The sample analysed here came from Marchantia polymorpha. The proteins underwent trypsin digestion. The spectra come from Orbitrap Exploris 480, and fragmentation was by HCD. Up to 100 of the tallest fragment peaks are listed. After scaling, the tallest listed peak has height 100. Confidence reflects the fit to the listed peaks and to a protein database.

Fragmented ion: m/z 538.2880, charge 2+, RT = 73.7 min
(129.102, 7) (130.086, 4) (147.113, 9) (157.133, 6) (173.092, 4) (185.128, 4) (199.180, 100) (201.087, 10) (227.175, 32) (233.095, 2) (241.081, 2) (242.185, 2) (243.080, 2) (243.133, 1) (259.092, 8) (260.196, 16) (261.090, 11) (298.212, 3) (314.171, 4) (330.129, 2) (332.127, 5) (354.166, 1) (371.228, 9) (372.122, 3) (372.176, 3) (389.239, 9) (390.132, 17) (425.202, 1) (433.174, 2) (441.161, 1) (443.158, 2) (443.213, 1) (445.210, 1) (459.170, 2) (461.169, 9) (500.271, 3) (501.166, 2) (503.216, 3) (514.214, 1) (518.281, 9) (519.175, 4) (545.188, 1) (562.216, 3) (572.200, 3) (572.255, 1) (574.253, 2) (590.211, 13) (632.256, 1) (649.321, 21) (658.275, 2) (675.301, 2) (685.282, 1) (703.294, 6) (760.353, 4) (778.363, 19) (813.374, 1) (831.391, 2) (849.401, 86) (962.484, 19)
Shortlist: {"LLAEMEELK": "high"}
PTMs: none
Chemical formula: C47H82N10O16S
Calculated monoisotopic mass: 1074.5631 Da
Precursor mass error: -1.5 ppm
Bonds covered: 8 of 8
Order not shown by the fragments: none
Annotation: 147.113: y1 | 260.196: y2 | 389.239: y3 | 518.281: y4 | 649.321: y5 | 778.363: y6 | 849.401: y7 | 425.202: y7++ | 962.484: y8 | 227.175: b2 | 298.212: b3 | 129.102: y1-H2O | 130.086: y1-NH3 | 242.185: y2-H2O | 371.228: y3-H2O | 500.271: y4-H2O | 760.353: y6-H2O | 831.391: y7-H2O | 199.180: a2 | 157.133: internal LA-CO | 173.092: internal AE-CO | 185.128: internal LA | 201.087: internal AE | 233.095: internal EM-CO | 241.081: internal EE-H2O | 243.080: internal EM-H2O | 243.133: internal EL | 259.092: internal EE | 261.090: internal EM | 314.171: internal LAE | 332.127: internal AEM | 354.166: internal EEL-H2O | 372.122: internal EME-H2O | 372.176: internal EEL | 390.132: internal EME | 445.210: internal LAEM | 461.169: internal AEME | 503.216: internal MEEL | 519.175: internal EMEE